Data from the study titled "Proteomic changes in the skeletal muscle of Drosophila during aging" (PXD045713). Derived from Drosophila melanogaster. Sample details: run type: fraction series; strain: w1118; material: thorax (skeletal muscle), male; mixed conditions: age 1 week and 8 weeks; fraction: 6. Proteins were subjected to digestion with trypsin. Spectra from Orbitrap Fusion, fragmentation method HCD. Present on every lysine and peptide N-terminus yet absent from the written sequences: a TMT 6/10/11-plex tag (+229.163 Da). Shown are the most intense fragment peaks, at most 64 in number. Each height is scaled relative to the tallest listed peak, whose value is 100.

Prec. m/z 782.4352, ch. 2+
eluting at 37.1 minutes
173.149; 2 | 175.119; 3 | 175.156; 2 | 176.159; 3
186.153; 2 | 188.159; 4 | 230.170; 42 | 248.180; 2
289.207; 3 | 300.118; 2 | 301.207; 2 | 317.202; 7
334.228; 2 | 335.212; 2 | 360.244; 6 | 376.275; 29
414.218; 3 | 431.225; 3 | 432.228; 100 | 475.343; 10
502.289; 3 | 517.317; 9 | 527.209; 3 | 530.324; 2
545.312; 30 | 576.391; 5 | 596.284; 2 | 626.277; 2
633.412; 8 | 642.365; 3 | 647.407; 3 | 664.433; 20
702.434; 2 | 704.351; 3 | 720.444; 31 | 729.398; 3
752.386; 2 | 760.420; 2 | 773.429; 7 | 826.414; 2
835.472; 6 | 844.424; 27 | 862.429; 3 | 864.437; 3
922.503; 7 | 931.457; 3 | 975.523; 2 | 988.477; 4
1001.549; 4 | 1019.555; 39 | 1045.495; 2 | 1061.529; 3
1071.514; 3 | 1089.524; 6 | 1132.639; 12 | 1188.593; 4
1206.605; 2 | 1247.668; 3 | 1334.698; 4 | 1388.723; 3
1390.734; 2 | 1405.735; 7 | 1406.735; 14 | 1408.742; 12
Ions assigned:
432.228 → b2
230.170 → whole tag
1019.555 → y8
720.444 → y5
545.312 → b3
376.275 → y1
844.424 → b6
1132.639 → y9
475.343 → y2
517.317 → a3
633.412 → y4
317.202 → b1
773.429 → precursor-18^2+
922.503 → y7
1089.524 → b9
835.472 → y6
576.391 → y3
1188.593 → b10
988.477 → b8
1001.549 → y8-18
289.207 → a1
931.457 → b7
1061.529 → a9
642.365 → b4
1071.514 → b9-18
1247.668 → y10
729.398 → b5
414.218 → b2-18
300.118 → internal PSD
702.434 → y5-18
826.414 → b6-18
Best match: SDLPSDSGTVK
How sure: very high
Theoretical neutral mass: 1562.8557 Da
Mass error: +0.1 ppm
Intensity explained: 77%
Cleavages seen: 10 of 10
Protein: Well-rounded, isoform B (wrd, Q8IN89)
Protein's organism: Drosophila melanogaster
Measured neutral mass: 1562.856 Da
Residues the ladder does not order: none